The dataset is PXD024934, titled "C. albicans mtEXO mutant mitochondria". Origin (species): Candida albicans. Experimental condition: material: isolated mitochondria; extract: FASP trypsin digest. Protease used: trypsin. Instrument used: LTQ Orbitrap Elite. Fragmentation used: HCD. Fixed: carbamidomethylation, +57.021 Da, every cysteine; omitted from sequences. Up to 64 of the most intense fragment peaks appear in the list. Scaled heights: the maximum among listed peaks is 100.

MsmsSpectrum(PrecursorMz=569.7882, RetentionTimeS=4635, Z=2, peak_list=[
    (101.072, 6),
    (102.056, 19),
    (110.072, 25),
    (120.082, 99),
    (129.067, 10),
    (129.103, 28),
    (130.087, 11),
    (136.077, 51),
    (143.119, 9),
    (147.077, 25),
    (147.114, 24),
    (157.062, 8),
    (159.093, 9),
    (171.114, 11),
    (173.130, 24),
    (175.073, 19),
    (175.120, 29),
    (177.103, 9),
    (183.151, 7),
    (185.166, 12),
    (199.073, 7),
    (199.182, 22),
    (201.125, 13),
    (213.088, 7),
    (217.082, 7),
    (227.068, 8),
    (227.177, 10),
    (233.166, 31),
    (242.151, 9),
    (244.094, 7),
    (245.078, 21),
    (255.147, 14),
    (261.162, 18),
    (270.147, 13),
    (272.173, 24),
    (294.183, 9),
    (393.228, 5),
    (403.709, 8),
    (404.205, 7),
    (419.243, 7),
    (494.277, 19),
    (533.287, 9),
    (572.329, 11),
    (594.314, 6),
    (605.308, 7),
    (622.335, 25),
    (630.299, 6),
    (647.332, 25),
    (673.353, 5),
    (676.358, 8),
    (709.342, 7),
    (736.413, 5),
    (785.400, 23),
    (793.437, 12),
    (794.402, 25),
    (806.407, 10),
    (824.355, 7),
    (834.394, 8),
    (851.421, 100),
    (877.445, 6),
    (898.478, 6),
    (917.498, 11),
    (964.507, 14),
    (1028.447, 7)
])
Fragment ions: y1 +R at 175.120 | y2 +P at 272.173 | y3 +F at 419.243 | y4 +N at 533.287 | y5 +N at 647.332 | y6 +F at 794.402 | y7 +G at 851.421 | y8 +I at 964.507 | b2 +SS at 175.073 | y2-NH3 at 255.147 | y5-NH3 at 630.299 | y7-NH3 at 834.394 | b2-H2O at 157.062 | b3-H2O at 270.147 | a2 at 147.077 | internal IG-CO at 143.119 | internal IG at 171.114 | internal SI-CO at 173.130 | internal SI at 201.125 | immonium F at 120.082
Ranking: {"SSIGFNNFPR": "99%"}
Formula: C51H75N15O15
Cleavages seen: 8 of 9
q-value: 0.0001
Species: Candida albicans
Precursor neutral mass: 1137.562 Da